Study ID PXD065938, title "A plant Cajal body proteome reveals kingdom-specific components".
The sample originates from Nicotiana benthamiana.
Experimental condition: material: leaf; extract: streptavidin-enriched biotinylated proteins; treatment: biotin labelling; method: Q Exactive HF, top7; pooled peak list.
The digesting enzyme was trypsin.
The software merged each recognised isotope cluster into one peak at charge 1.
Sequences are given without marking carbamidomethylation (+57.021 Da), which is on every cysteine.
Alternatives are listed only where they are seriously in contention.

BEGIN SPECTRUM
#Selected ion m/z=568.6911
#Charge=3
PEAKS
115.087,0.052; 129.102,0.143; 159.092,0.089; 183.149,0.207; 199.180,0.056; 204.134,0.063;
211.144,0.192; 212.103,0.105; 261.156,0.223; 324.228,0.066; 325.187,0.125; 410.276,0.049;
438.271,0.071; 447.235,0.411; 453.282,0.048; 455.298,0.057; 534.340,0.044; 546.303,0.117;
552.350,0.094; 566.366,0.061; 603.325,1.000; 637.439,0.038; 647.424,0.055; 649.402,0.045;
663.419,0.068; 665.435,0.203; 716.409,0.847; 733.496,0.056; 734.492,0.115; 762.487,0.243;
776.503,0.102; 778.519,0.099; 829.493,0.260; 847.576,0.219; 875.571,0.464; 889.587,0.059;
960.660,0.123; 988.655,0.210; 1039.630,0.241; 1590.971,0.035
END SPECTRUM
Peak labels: 204.13 -> y2 +GK, 261.16 -> y3 +G, 447.24 -> y4 +W, 546.30 -> y5 +V, 603.33 -> y6 +G, 716.41 -> y7 +L, 829.49 -> y8 +I, 1039.63 -> y10 +PL, 1590.97 -> y15, 211.14 -> b2 +LP, 325.19 -> b3 +N, 438.27 -> b4 +I, 566.37 -> b5 +K, 665.44 -> b6 +V, 762.49 -> b7 +P, 875.57 -> b8 +L, 988.66 -> b9 +I, 129.10 -> y1-H2O, 647.42 -> b6-H2O, 183.15 -> a2, 410.28 -> a4, 637.44 -> a6, 734.49 -> a7, 847.58 -> a8, 960.66 -> a9, 212.10 -> internal PN, 324.23 -> internal PLI, 453.28 -> internal PNIK, 455.30 -> internal NIKV, 552.35 -> internal PNIKV, 649.40 -> internal PNIKVP, 159.09 -> Imm-W
Interpretation: LPNIKVPLILGVWGGK
Reliability: very strong
Other contenders: none in contention
Monoisotopic mass: 1703.0498 Da | Backbone bonds with an ion: 14 of 15